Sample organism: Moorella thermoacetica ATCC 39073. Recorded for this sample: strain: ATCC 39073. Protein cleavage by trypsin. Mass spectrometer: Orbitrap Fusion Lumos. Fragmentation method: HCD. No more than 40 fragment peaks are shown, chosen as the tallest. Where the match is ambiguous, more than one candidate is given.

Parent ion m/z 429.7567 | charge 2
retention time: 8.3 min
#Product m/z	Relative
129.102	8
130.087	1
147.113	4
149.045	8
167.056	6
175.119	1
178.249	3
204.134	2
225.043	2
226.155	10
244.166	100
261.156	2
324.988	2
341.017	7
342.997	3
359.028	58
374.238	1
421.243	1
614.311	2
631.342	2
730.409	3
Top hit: KVQEIGGK
Match probability: 0.90
Mods: none | Molecular formula: C37H67N11O12 | Calculated mass: 857.4971 Da | Error: +2.1 ppm | Cleavages seen: 6 of 7 | Residues the ladder does not order: Q3-E4
Peak labels: y1+ at 147.113; y2+ at 204.134; y3+ at 261.156; y4+ at 374.238; y6+ at 631.342; y7+ at 730.409; y1-H2O+ at 129.102; y1-NH3+ at 130.087; y6-NH3+ at 614.311; precursor-NH3++ at 421.243